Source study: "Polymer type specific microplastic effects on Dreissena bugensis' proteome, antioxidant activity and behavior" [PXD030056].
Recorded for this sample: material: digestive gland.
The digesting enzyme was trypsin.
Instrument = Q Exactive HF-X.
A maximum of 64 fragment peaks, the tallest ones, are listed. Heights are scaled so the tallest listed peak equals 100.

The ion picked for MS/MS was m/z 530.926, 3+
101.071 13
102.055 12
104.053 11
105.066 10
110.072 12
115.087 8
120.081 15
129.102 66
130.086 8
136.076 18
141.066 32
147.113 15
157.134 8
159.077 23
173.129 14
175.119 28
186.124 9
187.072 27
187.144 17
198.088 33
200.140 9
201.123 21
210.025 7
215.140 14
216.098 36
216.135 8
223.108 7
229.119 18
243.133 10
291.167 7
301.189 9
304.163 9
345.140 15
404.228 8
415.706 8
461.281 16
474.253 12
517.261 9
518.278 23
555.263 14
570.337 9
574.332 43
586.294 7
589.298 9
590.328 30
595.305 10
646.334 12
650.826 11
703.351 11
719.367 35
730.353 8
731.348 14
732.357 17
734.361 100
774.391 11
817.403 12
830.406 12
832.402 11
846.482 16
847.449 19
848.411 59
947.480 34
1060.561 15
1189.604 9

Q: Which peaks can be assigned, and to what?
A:
m/z 101.071: imm. Q
m/z 102.055: imm. E
m/z 129.102: y1-H2O
m/z 130.086: y1-NH3
m/z 147.113: y1
m/z 159.077: a2
m/z 186.124: y2-H2O
m/z 187.072: b2
m/z 345.140: int. SQE
m/z 415.706: y7-H2O++
m/z 461.281: y4
m/z 590.328: y5
m/z 595.305: y10++
m/z 650.826: y11-NH3++
m/z 719.367: y6
m/z 830.406: y7-H2O
m/z 848.411: y7
m/z 947.480: y8
m/z 1060.561: y9
m/z 1189.604: y10

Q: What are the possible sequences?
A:
1. ADSQELVEEETRGK (confidence 99%)

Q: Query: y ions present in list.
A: y1, y4, y5, y6, y7, y8, y9 and y10.